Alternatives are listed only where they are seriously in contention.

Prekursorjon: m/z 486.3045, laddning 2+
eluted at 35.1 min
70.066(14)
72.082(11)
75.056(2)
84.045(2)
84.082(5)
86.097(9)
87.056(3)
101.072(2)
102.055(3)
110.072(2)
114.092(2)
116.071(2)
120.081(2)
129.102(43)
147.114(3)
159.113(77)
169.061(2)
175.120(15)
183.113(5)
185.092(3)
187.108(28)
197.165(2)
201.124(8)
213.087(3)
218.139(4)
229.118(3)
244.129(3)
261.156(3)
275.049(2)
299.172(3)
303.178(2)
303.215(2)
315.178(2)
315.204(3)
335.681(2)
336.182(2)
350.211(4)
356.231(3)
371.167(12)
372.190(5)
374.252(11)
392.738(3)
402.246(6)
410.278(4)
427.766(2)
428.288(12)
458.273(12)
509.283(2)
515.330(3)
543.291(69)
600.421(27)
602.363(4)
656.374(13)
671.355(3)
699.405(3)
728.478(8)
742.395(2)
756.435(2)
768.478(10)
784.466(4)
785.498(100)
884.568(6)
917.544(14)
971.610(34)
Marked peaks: {"y1": 175.120, "y2": 303.215, "y3": 374.252, "y5": 600.421, "y6": 728.478, "y7": 785.498, "y8": 884.568, "b2": 187.108, "b3": 244.129, "b4": 372.190, "y6-NH3++": 356.231, "y7-NH3": 768.478, "a2": 159.113, "internal GQI": 299.172, "V immonium": 72.082, "Q-NH3 immonium": 84.045, "K-NH3 immonium": 84.082, "L/I immonium": 86.097, "Q immonium": 101.072}
Hits:
* SVGQIIAKR 0.99
Formula: C42H78N14O12; Monoisotopic mass: 970.5924 Da; Share of listed intensity explained: 50%; Bond coverage: 7 of 8; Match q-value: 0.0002; Species: Homo sapiens; Measured neutral mass: 970.594 Da; Residues the ladder does not order: none

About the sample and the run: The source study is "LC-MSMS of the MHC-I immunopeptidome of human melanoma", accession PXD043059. Sample source (organism): Homo sapiens. Sample details: extract: MHC class I immunoprecipitated peptides. Take into account that no protease digestion was applied to these peptides. Instrument for these spectra: orbitrap.